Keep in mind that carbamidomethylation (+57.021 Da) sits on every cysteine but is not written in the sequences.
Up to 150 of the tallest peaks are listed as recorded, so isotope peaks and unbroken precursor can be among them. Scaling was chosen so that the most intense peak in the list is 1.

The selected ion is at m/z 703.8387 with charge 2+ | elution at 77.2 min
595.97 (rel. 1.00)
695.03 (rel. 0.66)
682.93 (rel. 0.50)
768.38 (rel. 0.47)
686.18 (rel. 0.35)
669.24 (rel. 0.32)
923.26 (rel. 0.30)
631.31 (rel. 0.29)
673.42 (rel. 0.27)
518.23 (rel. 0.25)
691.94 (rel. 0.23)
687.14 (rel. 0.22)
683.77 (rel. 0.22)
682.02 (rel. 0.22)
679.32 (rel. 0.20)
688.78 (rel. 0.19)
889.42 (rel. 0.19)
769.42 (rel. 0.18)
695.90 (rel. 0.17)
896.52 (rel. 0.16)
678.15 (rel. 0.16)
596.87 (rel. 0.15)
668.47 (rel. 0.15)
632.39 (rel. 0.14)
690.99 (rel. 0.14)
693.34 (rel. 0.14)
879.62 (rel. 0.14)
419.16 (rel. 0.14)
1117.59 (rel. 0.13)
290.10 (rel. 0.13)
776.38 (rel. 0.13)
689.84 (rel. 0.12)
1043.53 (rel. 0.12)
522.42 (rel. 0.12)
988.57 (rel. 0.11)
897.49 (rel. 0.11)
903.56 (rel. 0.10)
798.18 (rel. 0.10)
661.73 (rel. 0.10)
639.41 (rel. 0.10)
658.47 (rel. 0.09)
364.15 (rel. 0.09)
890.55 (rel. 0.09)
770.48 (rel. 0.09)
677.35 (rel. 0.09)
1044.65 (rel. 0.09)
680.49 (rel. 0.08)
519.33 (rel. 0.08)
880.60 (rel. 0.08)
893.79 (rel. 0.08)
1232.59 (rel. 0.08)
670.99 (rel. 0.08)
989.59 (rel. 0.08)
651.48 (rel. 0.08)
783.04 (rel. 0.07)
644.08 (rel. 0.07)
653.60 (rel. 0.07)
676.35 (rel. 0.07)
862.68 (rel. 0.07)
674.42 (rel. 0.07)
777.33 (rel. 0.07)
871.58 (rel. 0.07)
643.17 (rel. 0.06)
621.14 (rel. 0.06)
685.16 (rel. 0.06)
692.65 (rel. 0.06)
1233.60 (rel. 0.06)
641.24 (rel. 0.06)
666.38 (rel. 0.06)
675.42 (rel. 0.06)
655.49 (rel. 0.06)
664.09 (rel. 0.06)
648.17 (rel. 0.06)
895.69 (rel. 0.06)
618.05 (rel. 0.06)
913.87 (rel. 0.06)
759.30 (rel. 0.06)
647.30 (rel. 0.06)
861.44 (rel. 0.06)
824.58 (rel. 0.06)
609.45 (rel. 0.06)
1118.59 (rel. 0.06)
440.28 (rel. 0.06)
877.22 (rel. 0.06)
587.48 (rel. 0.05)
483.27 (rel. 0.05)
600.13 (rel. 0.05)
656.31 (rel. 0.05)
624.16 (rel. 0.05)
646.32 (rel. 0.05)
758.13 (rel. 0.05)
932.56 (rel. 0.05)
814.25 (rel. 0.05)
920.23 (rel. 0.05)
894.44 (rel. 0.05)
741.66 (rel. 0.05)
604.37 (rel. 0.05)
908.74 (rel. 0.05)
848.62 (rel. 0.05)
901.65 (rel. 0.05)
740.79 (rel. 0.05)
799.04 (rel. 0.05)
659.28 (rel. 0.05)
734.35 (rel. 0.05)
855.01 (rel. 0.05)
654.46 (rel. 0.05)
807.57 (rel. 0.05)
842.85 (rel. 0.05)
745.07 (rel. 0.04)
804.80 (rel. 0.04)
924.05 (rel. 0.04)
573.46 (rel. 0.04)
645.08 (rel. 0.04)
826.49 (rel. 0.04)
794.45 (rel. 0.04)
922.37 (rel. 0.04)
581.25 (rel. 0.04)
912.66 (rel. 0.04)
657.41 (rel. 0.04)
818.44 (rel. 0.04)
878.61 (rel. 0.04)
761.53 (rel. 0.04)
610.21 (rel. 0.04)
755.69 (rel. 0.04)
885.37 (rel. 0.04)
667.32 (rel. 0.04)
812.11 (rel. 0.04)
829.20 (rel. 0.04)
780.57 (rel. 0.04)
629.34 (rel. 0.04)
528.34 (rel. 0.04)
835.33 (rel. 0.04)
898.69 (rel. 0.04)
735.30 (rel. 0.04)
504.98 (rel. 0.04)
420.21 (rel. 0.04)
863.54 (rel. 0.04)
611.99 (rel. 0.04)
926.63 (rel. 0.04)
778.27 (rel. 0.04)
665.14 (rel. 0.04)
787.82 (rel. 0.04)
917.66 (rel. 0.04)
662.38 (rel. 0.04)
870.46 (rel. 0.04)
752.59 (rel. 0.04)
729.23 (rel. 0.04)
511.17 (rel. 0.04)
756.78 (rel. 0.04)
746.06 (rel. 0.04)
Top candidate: TDFFQHLVEDR
How sure: near certain
Molecular formula: C63H91N17O20; Calculated mass: 1405.6626 Da; Backbone bonds with an ion: 9 of 10; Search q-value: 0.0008; Protein match: SEC24 homolog B, COPII coat complex component (Sec24b, A0ABK0LR69); Precursor neutral mass: 1405.663 Da; Residues the ladder does not order: T1-D2
Fragment annotation: y2 = 290.10, y3 = 419.16, y4 = 518.23, y5 = 631.31, y6 = 768.38, y7 = 896.52, y8 = 1043.53, y8^2 = 522.42, y9^2 = 595.97, b3 = 364.15, b4 = 511.17, b5 = 639.41, b6 = 776.38, b7 = 889.42, b8 = 988.57, b9 = 1117.59, b10 = 1232.59, b6-NH3 = 759.30, p-H2O^2 = 695.03, y3 iso1 = 420.21, y4 iso1 = 519.33, y5 iso1 = 632.39, y6 iso1 = 769.42, b6 iso1 = 777.33, b7 iso1 = 890.55, y7 iso1 = 897.49, b8 iso1 = 989.59, y8 iso1 = 1044.65, b9 iso1 = 1118.59, b10 iso1 = 1233.60

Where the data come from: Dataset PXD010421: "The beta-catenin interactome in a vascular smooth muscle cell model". The sample analysed here came from Rattus norvegicus. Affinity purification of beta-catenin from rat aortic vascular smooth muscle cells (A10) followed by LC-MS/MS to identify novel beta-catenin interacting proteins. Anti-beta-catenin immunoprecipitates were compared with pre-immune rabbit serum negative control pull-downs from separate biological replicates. Sample conditions: strain: A10 (ATCC CRL-1476); material: aortic vascular smooth muscle cells; medium: high glucose DMEM with 10% fetal bovine serum; treatment: rabbit serum control pull-down; extract: immunoprecipitate eluate. Protease used: trypsin. Instrument: LTQ Orbitrap Elite (fragmentation by CID). Expect fragment mass errors of up to 0.5 m/z.